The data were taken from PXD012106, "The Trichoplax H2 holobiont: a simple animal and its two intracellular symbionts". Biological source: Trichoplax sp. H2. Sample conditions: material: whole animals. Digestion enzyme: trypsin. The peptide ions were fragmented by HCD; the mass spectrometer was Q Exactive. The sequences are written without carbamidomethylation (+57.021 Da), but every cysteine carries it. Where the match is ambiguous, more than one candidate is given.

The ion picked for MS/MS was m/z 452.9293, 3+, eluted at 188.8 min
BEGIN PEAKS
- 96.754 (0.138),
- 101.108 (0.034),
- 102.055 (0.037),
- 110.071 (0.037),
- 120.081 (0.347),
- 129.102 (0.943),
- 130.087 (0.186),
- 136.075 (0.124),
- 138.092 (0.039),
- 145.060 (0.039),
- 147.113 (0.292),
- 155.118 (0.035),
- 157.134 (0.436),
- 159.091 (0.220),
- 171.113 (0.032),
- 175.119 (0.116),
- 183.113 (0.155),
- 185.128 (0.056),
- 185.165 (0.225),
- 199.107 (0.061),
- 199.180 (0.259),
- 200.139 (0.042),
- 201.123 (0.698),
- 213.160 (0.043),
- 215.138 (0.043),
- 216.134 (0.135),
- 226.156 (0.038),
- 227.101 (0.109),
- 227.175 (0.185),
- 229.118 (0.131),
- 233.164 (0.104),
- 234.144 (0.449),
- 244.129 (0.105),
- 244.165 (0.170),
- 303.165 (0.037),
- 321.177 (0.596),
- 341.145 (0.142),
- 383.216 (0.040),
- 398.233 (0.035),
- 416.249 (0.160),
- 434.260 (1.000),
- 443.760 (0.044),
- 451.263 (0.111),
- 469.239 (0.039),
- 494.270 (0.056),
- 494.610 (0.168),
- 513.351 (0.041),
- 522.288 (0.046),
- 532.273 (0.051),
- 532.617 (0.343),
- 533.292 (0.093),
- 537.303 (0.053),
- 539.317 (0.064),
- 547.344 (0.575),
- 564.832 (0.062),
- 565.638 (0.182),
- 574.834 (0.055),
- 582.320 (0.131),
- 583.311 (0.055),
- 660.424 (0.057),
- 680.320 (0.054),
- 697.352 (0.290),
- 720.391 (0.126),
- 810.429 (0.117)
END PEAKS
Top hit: DLKPENLLLSSK 99%
Elemental formula: C60H105N15O20 | Error: +0.0 ppm | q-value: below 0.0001 | From protein: calcium/calmodulin-dependent protein kinase (TRIADDRAFT_50756, B3S632) | Position in protein: 139-150 | Neutral mass: 1355.766 Da | Order taken from the database: D1-L2, K3-E5
Assignments: 147.113 (y1), 234.144 (y2), 321.177 (y3), 434.260 (y4), 547.344 (y5), 660.424 (y6), 564.832 (y10²⁺), 229.118 (b2), 583.311 (b5), 697.352 (b6), 810.429 (b7), 129.102 (y1-H2O), 130.087 (y1-NH3), 216.134 (y2-H2O), 303.165 (y3-H2O), 416.249 (y4-H2O), 680.320 (b6-NH3), 201.123 (a2), 199.107 (PE-CO internal), 199.180 (LL-CO internal), 226.156 (KP internal), 227.101 (PE internal), 227.175 (LL internal), 341.145 (PEN internal), 469.239 (KPEN internal), 101.108 (imm. K), 102.055 (imm. E)